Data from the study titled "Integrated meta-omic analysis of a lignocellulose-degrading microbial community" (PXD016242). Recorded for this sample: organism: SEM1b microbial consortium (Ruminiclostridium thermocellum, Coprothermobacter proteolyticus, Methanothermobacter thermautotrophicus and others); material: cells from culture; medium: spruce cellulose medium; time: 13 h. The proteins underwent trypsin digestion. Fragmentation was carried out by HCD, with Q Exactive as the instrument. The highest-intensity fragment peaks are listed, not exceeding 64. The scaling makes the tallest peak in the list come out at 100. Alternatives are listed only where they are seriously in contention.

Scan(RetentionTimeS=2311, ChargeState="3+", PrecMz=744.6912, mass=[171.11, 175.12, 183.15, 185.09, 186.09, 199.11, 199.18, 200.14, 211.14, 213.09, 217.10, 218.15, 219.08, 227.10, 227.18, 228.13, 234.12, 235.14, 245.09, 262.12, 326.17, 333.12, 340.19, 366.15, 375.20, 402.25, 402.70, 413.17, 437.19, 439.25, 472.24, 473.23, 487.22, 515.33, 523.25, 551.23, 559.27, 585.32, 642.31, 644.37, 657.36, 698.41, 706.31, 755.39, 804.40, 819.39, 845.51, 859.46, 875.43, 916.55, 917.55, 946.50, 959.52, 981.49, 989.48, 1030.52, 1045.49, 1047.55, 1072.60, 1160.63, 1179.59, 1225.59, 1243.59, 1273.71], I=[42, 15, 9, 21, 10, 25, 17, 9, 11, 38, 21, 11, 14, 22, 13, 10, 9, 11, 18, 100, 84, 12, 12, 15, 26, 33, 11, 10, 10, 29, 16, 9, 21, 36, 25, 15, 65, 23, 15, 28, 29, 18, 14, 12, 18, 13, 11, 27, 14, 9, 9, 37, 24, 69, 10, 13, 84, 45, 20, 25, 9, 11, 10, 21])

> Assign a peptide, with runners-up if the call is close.
DPIIFAM[Oxidation]ANPTPEIM[Oxidation]PDEAK
Reliability: 0.99

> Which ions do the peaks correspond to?
185.09 [a2], 200.14 [y2-18], 213.09 [b2], 218.15 [y2], 326.17 [b3], 333.12 [int. M[Oxidation]AN], 340.19 [int. PEI], 366.15 [int. FAM[Oxidation]], 413.17 [int. PDEA], 437.19 [int. FAM[Oxidation]A], 439.25 [b4], 487.22 [int. PEIM[Oxidation]], 523.25 [y9(2+)], 559.27 [y5], 642.31 [y6-64], 657.36 [b6], 706.31 [y6], 755.39 [y7-64], 804.40 [b7], 819.39 [y7], 875.43 [b8], 981.49 [y9-64], 989.48 [b9], 1045.49 [y9], 1179.59 [y11-64], 1225.59 [y11-18], 1243.59 [y11]
Looks chimeric with: FNIIDDKIIITSNTEIGAVR [z=3] - 175.12 [y1], 262.12 [b2], 375.20 [b3], 402.25 [y4], 515.33 [y5], 644.37 [y6], 859.46 [y8], 946.50 [y9], 959.52 [b8], 1047.55 [y10], 1072.60 [b9], 1160.63 [y11], 1273.71 [y12]